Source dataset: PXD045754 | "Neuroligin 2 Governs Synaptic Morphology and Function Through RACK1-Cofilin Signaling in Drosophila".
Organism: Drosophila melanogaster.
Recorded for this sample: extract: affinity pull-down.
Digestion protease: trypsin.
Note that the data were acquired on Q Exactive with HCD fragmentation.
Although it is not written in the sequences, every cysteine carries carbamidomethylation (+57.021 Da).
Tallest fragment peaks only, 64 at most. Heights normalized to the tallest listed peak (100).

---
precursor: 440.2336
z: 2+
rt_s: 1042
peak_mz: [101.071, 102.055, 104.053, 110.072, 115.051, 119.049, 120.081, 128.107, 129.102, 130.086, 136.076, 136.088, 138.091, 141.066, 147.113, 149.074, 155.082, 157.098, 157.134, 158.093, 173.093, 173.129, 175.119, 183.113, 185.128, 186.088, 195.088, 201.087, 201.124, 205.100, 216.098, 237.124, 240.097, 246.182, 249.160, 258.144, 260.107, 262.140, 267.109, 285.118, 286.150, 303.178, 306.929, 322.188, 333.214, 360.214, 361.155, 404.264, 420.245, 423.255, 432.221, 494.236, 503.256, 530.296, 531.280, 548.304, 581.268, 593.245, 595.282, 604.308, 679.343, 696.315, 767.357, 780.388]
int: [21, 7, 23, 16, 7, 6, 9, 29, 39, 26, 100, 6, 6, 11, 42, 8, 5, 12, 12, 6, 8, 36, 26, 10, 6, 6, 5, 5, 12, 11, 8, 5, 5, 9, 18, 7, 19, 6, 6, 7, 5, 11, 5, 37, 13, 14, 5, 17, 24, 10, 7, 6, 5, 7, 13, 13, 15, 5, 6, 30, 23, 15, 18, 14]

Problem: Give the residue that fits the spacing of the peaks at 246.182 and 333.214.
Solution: The interval measures 87.032 and matches serine (S), residue mass 87.032.

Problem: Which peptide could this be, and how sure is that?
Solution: VTMQSSVK (99%)

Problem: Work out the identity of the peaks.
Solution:
147.113	y1
246.182	y2
333.214	y3
420.245	y4
548.304	y5
679.343	y6
780.388	y7
201.124	b2
129.102	y1-H2O
130.086	y1-NH3
530.296	y5-H2O
531.280	y5-NH3
183.113	b2-H2O
173.129	a2
361.155	TMQ internal
101.071	immonium Q
104.053	immonium M